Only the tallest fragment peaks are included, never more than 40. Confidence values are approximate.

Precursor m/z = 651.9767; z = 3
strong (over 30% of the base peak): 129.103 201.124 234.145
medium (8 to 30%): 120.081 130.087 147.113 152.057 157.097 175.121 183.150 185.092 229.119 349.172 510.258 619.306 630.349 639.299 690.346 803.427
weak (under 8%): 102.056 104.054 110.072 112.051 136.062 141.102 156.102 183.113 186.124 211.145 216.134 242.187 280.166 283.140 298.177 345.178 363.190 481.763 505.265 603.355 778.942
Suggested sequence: DIVDGKDS(ph)QILANGVDSK, high, 90%
Modifications: phosphorylation on S8
Precursor error: -0.5 ppm
Bond coverage: 8 of 17
From protein: 40S ribosomal protein S18 (NCU00475, Q7RXX0)
Position in protein: 91-108
Organism: Neurospora crassa
Measured neutral mass: 1952.908 Da
Order not shown by the fragments: D1-I2, V3-I10, G14-V15
Peak labels: 129.103: y1-H2O; 130.087: y1-NH3; 147.113: y1; 157.097: GV internal; 186.124: GK internal; 201.124: a2; 216.134: y2-H2O; 229.119: b2; 234.145: y2; 349.172: y3; 505.265: y5; 619.306: y6; 690.346: y7; 803.427: y8

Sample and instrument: The material is from Neurospora crassa. Experimental condition: strain: FGSC 2489; genotype: wild type; medium: Vogel's salts, pre-grown on 2% sucrose; treatment: cellobiose; dose: 0.5%; time: 2 minute; extract: IMAC phosphopeptide enrichment. The peptides come from proteins digested with trypsin. Data were collected on Q Exactive.